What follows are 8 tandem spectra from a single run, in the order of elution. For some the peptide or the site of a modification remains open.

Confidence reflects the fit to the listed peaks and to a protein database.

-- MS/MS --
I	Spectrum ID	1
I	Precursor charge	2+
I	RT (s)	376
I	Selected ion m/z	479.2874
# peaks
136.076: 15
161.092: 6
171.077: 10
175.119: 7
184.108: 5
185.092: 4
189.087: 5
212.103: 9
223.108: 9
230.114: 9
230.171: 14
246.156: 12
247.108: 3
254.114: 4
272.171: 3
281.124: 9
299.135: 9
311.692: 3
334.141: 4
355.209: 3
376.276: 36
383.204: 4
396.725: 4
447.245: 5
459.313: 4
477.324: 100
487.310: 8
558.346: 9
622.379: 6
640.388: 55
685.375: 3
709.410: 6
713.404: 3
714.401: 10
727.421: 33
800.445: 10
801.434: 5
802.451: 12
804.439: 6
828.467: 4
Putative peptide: [+229.1629]-SAVAPGAR
P(correct): 65%
Fragment matches: y1+ 175.12; cleaved tag 230.17; y2+ 246.16; y4-NH3+ 383.20; a3+ 459.31; b3+ 487.31; b4+ 558.35

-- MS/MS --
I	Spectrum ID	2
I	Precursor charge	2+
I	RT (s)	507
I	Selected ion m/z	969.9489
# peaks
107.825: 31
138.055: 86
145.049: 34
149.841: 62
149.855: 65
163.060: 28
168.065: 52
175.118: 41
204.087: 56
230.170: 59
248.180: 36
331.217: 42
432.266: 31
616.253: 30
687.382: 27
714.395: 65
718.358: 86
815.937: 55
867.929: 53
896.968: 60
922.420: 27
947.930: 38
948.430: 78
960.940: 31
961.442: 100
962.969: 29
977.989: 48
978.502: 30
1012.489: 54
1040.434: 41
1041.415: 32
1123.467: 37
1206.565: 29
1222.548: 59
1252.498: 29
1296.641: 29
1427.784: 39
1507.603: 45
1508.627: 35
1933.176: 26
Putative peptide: [+229.1629]-TTPASPDAC[+57.0215]TASAGC[+57.0215]SR
P(correct): 75%
Fragment matches: y1+ 175.12; cleaved tag 230.17; b1+ 331.22; b2+ 432.27; b5+ 687.38; precursor-H2O++ 960.94; precursor-NH3++ 961.44; y10+ 1040.43; y12+ 1252.50; y15+ 1507.60

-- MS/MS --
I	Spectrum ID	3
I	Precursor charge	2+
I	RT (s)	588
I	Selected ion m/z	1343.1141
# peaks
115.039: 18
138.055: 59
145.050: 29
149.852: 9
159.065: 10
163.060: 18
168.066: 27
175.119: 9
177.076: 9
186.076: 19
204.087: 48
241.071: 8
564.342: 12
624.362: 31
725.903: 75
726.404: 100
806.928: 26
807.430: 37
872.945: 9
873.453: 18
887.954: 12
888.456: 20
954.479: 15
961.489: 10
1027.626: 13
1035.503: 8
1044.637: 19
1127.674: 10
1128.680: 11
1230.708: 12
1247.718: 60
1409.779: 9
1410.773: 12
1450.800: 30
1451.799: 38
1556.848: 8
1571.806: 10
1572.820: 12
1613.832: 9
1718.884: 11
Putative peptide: no confident match

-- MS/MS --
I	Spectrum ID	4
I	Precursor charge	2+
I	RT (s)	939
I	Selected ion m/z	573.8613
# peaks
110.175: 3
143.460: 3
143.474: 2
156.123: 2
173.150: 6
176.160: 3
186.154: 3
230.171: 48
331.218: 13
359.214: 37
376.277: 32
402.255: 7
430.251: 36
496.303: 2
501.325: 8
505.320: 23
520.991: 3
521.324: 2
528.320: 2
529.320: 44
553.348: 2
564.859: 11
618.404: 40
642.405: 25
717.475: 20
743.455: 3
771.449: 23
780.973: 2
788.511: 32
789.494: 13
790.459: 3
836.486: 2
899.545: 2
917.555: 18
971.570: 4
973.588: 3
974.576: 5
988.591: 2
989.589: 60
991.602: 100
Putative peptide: unassigned

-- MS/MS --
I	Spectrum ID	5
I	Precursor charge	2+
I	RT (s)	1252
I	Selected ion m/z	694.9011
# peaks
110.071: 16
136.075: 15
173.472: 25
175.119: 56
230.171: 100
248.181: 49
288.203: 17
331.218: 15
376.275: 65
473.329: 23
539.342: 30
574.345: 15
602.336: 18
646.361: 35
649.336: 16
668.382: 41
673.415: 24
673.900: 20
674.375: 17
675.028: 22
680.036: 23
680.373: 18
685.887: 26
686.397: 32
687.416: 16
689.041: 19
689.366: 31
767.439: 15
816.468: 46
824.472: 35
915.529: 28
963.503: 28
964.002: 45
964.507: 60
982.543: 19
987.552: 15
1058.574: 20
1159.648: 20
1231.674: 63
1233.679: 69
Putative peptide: [+229.1629]-VAAAMAAATARR
P(correct): 30%
Fragment matches: y1+ 175.12; cleaved tag 230.17; y2+ 331.22; y5+ 574.35; precursor-H2O++ 685.89; precursor-NH3++ 686.40; b9+ 987.55; b10+ 1058.57

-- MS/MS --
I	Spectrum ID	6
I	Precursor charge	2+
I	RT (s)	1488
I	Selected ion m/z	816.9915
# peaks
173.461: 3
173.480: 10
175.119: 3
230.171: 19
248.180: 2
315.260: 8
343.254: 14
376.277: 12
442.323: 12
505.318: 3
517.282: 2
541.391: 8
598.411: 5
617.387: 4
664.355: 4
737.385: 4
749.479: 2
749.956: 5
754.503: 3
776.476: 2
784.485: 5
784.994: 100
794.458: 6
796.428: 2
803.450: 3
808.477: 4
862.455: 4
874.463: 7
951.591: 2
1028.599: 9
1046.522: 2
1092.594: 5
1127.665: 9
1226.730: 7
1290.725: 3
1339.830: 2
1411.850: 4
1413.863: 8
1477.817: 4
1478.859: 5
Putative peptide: [+229.1629]-IVVGGVNM[+15.9949]LEK[+229.1629]
P(correct): 95%
Fragment matches: cleaved tag 230.17; a1+ 315.26; b1+ 343.25; y1+ 376.28; b2+ 442.32; y2+ 505.32; b3+ 541.39; b4+ 598.41; b6+ 754.50; precursor-CH4SO++ 784.99; precursor-NH3++ 808.48; y5-NH3+ 862.46; y8-CH4SO+ 1028.60; y8+ 1092.59; y9-CH4SO+ 1127.67; y10-CH4SO+ 1226.73; y10+ 1290.73

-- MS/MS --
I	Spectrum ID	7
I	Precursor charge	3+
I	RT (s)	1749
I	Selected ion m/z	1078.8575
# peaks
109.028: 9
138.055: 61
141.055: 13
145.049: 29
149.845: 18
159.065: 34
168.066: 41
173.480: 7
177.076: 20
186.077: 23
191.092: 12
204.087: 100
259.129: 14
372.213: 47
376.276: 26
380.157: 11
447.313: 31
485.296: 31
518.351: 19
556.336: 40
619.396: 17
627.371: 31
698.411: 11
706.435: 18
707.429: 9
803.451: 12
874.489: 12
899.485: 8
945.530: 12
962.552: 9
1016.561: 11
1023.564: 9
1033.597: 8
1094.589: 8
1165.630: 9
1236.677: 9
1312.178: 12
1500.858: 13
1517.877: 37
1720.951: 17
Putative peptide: no reliable match

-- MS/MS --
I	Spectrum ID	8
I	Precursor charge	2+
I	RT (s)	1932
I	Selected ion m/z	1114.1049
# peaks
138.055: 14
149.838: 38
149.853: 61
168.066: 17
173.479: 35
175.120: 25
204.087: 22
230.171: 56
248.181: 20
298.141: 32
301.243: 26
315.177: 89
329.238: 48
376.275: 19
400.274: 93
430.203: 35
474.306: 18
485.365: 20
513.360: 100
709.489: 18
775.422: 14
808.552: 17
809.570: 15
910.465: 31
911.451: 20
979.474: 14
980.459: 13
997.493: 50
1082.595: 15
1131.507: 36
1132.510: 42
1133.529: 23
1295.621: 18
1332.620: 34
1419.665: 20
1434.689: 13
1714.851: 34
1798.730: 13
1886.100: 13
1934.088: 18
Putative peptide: no reliable match

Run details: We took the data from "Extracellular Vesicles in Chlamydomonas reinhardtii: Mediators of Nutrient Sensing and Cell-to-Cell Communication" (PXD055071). In terms of species, the sample is from Chlamydomonas reinhardtii. Sample conditions: material: extracellular vesicles from culture medium. Proteins were digested with trypsin. Spectra were recorded on Orbitrap Fusion using HCD fragmentation.